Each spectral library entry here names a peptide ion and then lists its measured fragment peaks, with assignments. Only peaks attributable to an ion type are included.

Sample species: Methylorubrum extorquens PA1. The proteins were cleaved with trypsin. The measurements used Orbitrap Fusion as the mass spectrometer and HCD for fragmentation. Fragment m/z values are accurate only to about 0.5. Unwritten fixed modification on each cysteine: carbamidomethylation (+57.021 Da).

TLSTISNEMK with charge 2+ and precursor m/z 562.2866
910.44=10 y8 isotope
909.44=36 y8
822.62=14 y7
721.42=6 y6
608.37=15 y5
553.12=11 precursor-H2O++
521.22=4 y4
504.26=3 y4-NH3
385.31=5 b4-H2O
284.13=5 b3-H2O
278.18=4 y2
215.11=28 b2
187.13=100 a2
129.22=13 y1-H2O
ID confidence: 99%

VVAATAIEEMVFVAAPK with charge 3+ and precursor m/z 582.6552
862.46=29 y8
732.40=21 y7 isotope
731.51=53 y7
633.38=18 y6 isotope
632.42=96 y6
513.31=21 b6
495.26=22 b6-H2O
485.32=38 y5
386.20=30 y4
315.07=50 y3
244.16=100 y2
199.11=34 b2
171.21=49 a2
120.19=36 imm. F
ID confidence: 99%

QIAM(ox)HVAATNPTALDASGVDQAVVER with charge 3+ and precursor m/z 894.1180
1246.63=42 y12 isotope
1245.63=50 y12
1130.73=55 y11 or b23-H2O++
1060.60=56 y10 isotope
1059.59=90 y10
1053.59=69 b10
973.57=55 y9 isotope
972.58=74 y9
888.46=37 precursor-H2O+++
817.44=33 y7 isotope
816.42=78 y7
814.71=41 y16++
701.31=36 y6
662.05=31 b13++
626.43=37 b12++
573.45=73 y5
527.30=35 b10++
404.19=31 y3 isotope
403.27=100 y3
304.10=72 y2
175.14=45 y1
ID confidence: 99%